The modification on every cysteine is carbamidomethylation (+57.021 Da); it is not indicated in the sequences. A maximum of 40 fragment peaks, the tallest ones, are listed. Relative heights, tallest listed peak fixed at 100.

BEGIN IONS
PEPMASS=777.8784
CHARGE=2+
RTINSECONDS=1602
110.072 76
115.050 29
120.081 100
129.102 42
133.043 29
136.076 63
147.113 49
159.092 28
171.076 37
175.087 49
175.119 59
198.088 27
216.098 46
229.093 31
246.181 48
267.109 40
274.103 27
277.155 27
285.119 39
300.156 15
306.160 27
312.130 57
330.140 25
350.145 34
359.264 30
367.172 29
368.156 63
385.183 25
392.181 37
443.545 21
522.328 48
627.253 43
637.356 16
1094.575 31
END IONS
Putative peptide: GGNTMTGDAIDYLVK
Match confidence: near certain, 99%
Modifications: none; Molecular formula: C66H107N17O24S; Calculated monoisotopic mass: 1553.7396 Da; Precursor error: +1.7 ppm; Explained intensity: 41%; Bonds covered: 9 of 14; Source protein: Collagen alpha-1(XII) chain (Col12a1, Q60847); Species: Mus musculus; Precursor neutral mass: 1553.742 Da; Residues the ladder does not order: T6-I10
Peak assignments:
- b2, 115.050
- y1-H2O, 129.102
- imm. Y, 136.076
- y1, 147.113
- b3, 229.093
- y2, 246.181
- int. TGD, 274.103
- int. DAI, 300.156
- b4-H2O, 312.130
- b4, 330.140
- y3, 359.264
- int. IDY, 392.181
- y4, 522.328
- y5, 637.356
- y10, 1094.575

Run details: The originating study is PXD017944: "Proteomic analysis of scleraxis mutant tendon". The sample material stems from Mus musculus. Experimental condition: material: plantaris tendon; genotype: scleraxis mutant; treatment: mechanical overload; time: 7 days overload; extract: 4 M guanidine-HCl soluble fraction. Digestion of the proteins employed trypsin. Instrument of acquisition: Q Exactive.